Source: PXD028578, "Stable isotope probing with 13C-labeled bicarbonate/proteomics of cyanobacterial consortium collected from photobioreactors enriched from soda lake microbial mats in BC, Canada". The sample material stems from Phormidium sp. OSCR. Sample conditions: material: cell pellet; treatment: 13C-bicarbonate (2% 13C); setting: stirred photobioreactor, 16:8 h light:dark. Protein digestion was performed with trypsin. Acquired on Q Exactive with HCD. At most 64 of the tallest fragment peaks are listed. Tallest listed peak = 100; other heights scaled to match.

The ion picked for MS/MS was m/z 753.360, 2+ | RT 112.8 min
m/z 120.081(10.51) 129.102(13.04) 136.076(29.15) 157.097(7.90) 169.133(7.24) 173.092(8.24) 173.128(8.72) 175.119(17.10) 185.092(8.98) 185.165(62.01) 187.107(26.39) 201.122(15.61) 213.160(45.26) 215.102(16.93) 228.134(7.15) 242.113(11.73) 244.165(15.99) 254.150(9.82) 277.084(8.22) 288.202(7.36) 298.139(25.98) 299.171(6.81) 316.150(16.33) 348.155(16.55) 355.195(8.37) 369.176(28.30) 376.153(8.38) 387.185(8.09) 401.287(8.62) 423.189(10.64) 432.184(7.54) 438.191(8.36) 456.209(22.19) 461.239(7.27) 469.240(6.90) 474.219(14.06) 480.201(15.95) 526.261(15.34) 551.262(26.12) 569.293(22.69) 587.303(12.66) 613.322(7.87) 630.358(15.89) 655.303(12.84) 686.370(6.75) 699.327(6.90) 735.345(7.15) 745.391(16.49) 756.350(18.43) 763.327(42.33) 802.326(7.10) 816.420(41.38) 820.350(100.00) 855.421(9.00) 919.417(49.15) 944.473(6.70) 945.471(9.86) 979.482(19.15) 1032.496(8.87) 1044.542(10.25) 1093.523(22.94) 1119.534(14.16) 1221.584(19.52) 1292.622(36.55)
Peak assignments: 129.10 [int(VG-CO)], 157.10 [int(VG)], 173.09 [int(TA)], 173.13 [int(VT-CO)], 185.17 [int(LV-CO)], 187.11 [a2], 201.12 [int(VT)], 213.16 [int(LV)], 215.10 [b2], 254.15 [int(VGP)], 277.08 [y2-H2O], 298.14 [b3-H2O], 316.15 [b3], 369.18 [b4-H2O], 387.19 [b4], 423.19 [y3], 456.21 [b5-H2O], 469.24 [int(PDAGK)], 474.22 [b5], 551.26 [y11-H2O²⁺], 569.29 [b6-H2O], 587.30 [b6], 686.37 [b7], 699.33 [y7-CH4SO], 756.35 [y8-CH4SO], 763.33 [y7], 820.35 [y8], 855.42 [y9-CH4SO], 919.42 [y9], 1032.50 [y10], 1119.53 [y11]
Call: DVTASLVGPDAGKEM(+15.99)
Reliability: 99%
Runners-up: n/a
Modifications: oxidation on M15
Monoisotopic mass: 1504.7079 Da
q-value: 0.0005
Observed mass: 1504.705 Da
Order not shown by the fragments: D1-V2, P9-G12, K13-M15